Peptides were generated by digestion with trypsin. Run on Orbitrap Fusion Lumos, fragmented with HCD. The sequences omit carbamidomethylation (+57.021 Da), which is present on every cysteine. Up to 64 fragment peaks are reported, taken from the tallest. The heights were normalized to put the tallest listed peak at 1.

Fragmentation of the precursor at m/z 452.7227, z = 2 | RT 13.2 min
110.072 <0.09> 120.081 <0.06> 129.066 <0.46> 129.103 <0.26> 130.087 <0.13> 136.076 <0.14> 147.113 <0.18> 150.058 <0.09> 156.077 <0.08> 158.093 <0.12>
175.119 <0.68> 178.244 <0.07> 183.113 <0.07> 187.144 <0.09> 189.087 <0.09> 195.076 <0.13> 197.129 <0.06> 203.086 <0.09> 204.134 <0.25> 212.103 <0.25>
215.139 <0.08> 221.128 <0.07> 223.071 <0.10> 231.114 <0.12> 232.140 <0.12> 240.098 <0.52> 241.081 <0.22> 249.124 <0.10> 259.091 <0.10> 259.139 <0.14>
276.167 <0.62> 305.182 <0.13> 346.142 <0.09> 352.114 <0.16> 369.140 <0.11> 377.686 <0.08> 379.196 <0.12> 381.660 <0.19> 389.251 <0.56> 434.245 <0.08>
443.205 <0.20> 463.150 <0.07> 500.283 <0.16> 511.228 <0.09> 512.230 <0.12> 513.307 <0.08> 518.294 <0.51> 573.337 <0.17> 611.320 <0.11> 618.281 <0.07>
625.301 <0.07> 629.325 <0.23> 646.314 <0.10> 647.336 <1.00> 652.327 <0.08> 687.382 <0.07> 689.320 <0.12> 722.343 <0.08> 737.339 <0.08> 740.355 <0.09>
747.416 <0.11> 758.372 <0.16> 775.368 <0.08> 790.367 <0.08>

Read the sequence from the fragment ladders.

Given a precursor m/z of 452.7227 and a charge of 2+, the neutral mass equals 903.431 Da.

y series (read from the C-terminus; start 19.018, water plus a proton):
y1 175.119: +156.101 = R
y2 276.167: +101.048 = T
y3 389.251: +113.084 = L/I
y4 518.294: +129.043 = E
y5 647.336: +129.042 = E
MH+ exceeds the last y ion by 257.10, corresponding to a mass that would fit A + W, or C(+57.02) + P, or E + Q

Partial sequence: <gap 257.10>EELTR. Any L could be I.

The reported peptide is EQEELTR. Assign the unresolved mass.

- EQ: calculated 257.101, observed 257.10
The peptide's calculated mass is 903.430 Da.

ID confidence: very high, 99%
Annotated peaks:
158.093 → y1-NH3
175.119 → y1
187.144 → LT-CO internal
197.129 → LT-H2O internal
215.139 → LT internal
240.098 → b2-H2O
241.081 → b2-NH3
259.091 → EE internal
259.139 → y2-NH3
276.167 → y2
369.140 → b3-H2O
379.196 → y6-H2O^2+
389.251 → y3
500.283 → y4-H2O
518.294 → y4
629.325 → y5-H2O
647.336 → y5
758.372 → y6-NH3